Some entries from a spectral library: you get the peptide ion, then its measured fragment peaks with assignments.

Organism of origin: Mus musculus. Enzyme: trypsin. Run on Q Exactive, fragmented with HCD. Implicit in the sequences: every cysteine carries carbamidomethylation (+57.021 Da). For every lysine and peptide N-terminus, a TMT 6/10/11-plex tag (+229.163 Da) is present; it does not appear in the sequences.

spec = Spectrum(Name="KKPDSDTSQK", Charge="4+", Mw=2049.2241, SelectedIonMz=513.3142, mz=np.array([230.170, 306.233, 376.276, 386.260, 453.278, 453.613, 463.308, 477.962, 487.312, 500.824, 504.334, 509.058, 563.302, 578.336, 578.888, 591.367, 600.854, 602.357, 602.856, 631.373, 632.709, 679.918, 689.894, 690.388, 690.884, 692.380, 692.426, 773.956, 796.441, 867.477, 868.477, 868.994, 870.488, 871.003, 894.477, 1106.548, 1221.635, 1227.655, 1514.504, 1820.747]), I=np.array([100, 9, 54, 38, 13, 59, 20, 12, 12, 9, 25, 15, 17, 8, 11, 21, 7, 12, 13, 19, 32, 18, 12, 29, 35, 23, 14, 8, 8, 25, 43, 8, 36, 8, 12, 10, 8, 8, 9, 10]), label=["tag ion", "", "y1", "b4(3+)", "", "b6(3+)", "", "", "", "", "y2", "p-NH3(4+)", "", "", "b4(2+)", "y3", "", "", "", "", "", "b6(2+)", "", "", "", "", "", "b8(2+)", "", "", "", "", "", "", "y6", "y8", "", "", "", ""])
Est. probability: 0.99

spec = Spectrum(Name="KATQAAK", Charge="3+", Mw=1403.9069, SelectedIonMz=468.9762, mz=np.array([173.149, 175.119, 175.156, 176.160, 186.153, 188.160, 221.095, 230.170, 248.181, 280.220, 294.219, 315.739, 329.736, 366.263, 376.276, 380.260, 430.292, 444.290, 447.312, 465.810, 479.807, 515.326, 518.351, 524.332, 588.380, 602.384, 616.892, 623.898, 624.398, 646.409, 747.460, 777.473, 778.475, 780.485, 781.441, 818.494, 1088.663, 1090.662, 1092.667, 1094.680]), I=np.array([7, 11, 7, 9, 6, 10, 19, 100, 8, 21, 8, 23, 13, 12, 37, 16, 22, 35, 34, 10, 19, 11, 29, 12, 16, 7, 6, 44, 95, 15, 11, 18, 22, 14, 7, 22, 15, 20, 11, 27]), label=["", "", "", "", "", "", "", "tag ion", "", "", "b1(2+)", "", "b2(2+)", "", "y1", "b3(2+)", "", "b4(2+)", "y2", "", "b5(2+)", "b6(2+)", "y3", "", "", "", "", "", "", "y4", "y5", "", "", "", "", "y6", "", "", "", ""])
Est. probability: 0.99